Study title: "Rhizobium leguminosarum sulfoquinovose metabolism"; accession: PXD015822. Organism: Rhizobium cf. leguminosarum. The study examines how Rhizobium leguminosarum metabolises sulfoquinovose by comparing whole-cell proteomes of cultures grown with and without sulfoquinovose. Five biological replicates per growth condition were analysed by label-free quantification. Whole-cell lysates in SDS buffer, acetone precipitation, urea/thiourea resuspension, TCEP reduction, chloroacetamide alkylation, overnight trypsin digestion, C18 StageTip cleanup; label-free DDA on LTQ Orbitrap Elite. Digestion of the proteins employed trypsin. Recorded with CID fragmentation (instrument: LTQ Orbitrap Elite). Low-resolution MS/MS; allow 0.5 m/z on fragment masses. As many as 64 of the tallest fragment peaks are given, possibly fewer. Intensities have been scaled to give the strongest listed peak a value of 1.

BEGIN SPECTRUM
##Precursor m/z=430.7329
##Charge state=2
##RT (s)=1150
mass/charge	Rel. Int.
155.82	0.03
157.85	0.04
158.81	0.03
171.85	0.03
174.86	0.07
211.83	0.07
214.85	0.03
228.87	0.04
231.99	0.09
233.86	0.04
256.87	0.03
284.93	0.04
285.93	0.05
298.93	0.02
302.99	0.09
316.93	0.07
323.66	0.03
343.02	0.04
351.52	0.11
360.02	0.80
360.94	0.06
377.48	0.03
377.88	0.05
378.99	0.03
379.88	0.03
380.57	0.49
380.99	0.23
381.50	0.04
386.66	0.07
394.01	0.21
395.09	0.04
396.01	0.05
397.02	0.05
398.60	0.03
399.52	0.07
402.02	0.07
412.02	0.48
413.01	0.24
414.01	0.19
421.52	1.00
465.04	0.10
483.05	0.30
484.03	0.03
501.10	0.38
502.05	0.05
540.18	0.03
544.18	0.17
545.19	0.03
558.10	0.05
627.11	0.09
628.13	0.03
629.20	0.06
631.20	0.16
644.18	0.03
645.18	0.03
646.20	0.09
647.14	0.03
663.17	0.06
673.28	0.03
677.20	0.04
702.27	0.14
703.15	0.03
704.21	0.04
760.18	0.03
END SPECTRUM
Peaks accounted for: 231.99 y2 | 298.93 b4-H2O | 302.99 y3 | 316.93 b4 | 351.52 y8++ | 360.02 y4 | 360.94 y4 isotope | 412.02 b5-H2O | 421.52 precursor-H2O++ | 483.05 b6-H2O | 484.03 b6-H2O isotope | 501.10 b6 | 502.05 b6 isotope | 540.18 b7-H2O | 544.18 y6 | 545.19 y6 isotope | 558.10 b7 | 629.20 b8 | 631.20 y7 | 702.27 y8 | 703.15 y8 isotope
Best candidate: GTASLAGAGR (99%)
Modifications: none
Elemental formula: C34H61N13O13
Cleavages seen: 6 of 9
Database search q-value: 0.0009
Measured neutral mass: 859.451 Da
Stretches of unproven order: G1-T2, L5-A6, G9-R10